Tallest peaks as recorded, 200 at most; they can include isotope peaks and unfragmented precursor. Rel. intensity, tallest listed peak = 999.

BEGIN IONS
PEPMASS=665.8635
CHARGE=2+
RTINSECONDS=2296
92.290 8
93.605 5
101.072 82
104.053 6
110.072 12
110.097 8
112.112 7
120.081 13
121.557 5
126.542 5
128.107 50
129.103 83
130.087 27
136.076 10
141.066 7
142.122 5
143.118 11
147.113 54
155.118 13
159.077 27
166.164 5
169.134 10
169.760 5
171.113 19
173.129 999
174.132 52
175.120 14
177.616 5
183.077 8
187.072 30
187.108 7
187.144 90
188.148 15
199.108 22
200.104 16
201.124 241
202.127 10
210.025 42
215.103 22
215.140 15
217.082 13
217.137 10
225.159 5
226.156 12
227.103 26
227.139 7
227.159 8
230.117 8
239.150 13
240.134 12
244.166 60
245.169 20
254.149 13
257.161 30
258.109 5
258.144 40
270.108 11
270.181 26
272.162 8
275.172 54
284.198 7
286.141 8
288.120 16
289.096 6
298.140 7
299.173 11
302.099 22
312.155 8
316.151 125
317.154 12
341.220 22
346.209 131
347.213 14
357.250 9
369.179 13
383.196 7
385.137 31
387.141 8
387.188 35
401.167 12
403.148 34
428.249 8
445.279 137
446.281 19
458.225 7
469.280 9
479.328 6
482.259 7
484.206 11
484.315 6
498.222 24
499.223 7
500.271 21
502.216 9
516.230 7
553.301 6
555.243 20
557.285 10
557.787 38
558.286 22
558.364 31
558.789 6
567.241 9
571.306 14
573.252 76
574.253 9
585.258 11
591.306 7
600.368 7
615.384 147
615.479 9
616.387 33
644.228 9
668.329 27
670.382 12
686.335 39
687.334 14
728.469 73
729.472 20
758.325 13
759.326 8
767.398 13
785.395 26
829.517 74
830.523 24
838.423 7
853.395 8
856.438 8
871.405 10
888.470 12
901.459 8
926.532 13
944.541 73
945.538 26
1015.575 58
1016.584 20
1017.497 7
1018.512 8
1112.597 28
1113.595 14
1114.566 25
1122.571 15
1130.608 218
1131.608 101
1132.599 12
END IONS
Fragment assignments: 147.113 is y1 +K, 275.172 is y2 +Q, 346.209 is y3 +A, 445.279 is y4 +V, 558.364 is y5 +I, 615.384 is y6 +G, 728.469 is y7 +L, 829.517 is y8 +T, 944.541 is y9 +D, 1015.575 is y10 +A, 1130.608 is y11 +D, 201.124 is b2 +TV, 316.151 is b3 +D, 387.188 is b4 +A, 502.216 is b5 +D, 129.103 is y1-H2O, 130.087 is y1-NH3, 257.161 is y2-H2O, 258.144 is y2-NH3, 428.249 is y4-NH3, 926.532 is y9-H2O, 1112.597 is y11-H2O, 298.140 is b3-H2O, 369.179 is b4-H2O, 484.206 is b5-H2O, 585.258 is b6-H2O, 173.129 is a2, 143.118 is int. LG-CO, 159.077 is int. DA-CO, 171.113 is int. LG, 187.072 is int. DA, 187.108 is int. VD-CO, 187.144 is int. TL-CO, 200.104 is int. AQ, 215.103 is int. VD, 215.140 is int. TL, 217.082 is int. DT, 254.149 is int. TLG-H2O, 270.108 is int. ADT-H2O, 270.181 is int. GIV, 272.162 is int. TLG, 284.198 is int. LGI, 286.141 is int. VDA, 288.120 is int. ADT, 299.173 is int. VAQ, 302.099 is int. DAD, 341.220 is int. GIVA, 401.167 is int. VDAD, 403.148 is int. DADT, 101.072 is immonium Q, 174.132 is a2 isotope, 188.148 is int. TL-CO isotope, 202.127 is b2 isotope, 317.154 is b3 isotope, 347.213 is y3 isotope, 446.281 is y4 isotope, 616.387 is y6 isotope, 729.472 is y7 isotope, 830.523 is y8 isotope, 945.538 is y9 isotope, 1016.584 is y10 isotope, 1113.595 is y11-H2O isotope, 1131.608 is y11 isotope
Sequences that fit: {"TVDADTLGIVAQK": 0.99}
Modifications: none | Molecular formula: C57H99N15O21 | Calculated mass: 1329.7140 Da | Error: -1.2 ppm | Intensity explained: 76% | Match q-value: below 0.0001 | From protein: DUF3074 domain-containing protein (FUG_LOCUS257887, A0A2H3FTC4) | Location: 88-100 | Species: Gibberella zeae | Neutral mass: 1329.712 Da | Residues whose order the peaks leave open: T1-V2

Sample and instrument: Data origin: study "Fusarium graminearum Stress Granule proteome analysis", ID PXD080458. The biological source of the sample is Fusarium graminearum. Proteolysis was carried out with trypsin. The experiment used Q Exactive as its mass spectrometer.